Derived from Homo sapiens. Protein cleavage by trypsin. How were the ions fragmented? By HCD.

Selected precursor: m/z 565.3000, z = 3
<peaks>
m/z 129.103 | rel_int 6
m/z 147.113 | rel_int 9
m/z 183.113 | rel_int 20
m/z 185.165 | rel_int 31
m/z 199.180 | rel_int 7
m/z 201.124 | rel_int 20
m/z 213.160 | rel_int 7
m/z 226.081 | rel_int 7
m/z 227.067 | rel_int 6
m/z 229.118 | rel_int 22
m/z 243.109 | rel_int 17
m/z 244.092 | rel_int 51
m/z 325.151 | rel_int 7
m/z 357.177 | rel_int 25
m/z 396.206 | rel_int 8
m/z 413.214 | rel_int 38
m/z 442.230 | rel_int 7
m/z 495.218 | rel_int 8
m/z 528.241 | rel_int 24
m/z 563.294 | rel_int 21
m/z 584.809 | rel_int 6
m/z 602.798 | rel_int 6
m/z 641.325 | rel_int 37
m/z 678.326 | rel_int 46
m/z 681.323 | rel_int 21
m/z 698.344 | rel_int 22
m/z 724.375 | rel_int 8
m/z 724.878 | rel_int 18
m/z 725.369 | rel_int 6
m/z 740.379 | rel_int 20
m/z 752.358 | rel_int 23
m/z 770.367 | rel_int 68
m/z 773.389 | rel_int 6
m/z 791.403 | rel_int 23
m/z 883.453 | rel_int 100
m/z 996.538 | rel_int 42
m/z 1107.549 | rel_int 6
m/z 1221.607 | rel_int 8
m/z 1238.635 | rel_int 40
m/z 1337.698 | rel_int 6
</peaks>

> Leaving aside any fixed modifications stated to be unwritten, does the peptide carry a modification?
Yes, the peptide is modified: deamidation on Q13.

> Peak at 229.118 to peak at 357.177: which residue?
Subtraction gives 128.059, which matches the residue mass of glutamine (Q) (128.059).

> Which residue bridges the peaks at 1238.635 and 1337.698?
Observed 99.063, residue mass 99.068, matched to valine (V).

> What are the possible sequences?
IDQVNQLLELDHQ[Deamidated]K
Est. probability: 0.99

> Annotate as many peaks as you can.
- y1-18, 129.103
- y1, 147.113
- a2, 201.124
- b2, 229.118
- internal-NQ, 243.109
- internal-DQ, 244.092
- b3, 357.177
- y3, 413.214
- y7^2, 442.230
- internal-ELDH, 495.218
- y4, 528.241
- y5, 641.325
- b6-17, 681.323
- b6, 698.344
- y12-18^2, 724.375
- y12-17^2, 724.878
- y6-18, 752.358
- y6, 770.367
- y7, 883.453
- y8, 996.538
- y10-17, 1221.607
- y10, 1238.635
- y11, 1337.698

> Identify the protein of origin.
COP9 signalosome complex subunit 2 (COPS2, P61201), residues 402 to 415.